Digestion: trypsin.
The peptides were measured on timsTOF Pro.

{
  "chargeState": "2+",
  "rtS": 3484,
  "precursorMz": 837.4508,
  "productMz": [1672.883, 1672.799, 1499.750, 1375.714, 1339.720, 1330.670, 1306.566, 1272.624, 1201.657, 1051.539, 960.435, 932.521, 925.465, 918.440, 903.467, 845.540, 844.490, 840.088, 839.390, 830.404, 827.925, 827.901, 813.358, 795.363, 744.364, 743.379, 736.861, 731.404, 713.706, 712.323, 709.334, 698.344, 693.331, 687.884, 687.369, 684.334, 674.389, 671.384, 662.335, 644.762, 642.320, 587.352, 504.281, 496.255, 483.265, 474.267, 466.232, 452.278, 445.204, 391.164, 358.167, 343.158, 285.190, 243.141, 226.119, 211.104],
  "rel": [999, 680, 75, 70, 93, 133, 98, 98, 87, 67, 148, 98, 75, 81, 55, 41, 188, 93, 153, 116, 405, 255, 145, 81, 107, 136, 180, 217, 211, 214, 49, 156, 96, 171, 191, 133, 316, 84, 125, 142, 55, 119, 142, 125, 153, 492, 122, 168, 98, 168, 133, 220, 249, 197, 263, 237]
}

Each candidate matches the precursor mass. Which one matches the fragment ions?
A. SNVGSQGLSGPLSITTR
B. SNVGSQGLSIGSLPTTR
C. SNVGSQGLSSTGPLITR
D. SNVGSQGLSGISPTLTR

Candidate B. The number of matched b and y ions is 7 for A, 11 for B, 7 for C and 9 for D.

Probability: 90%
Peak assignments:
358.167: b4
445.204: b5
474.267: y4
587.352: y5
674.389: y6
687.369: y14^2+
731.404: y7
743.379: b8
813.358: b9-17
830.404: b9
844.490: y8
925.465: b10-18
1499.750: b16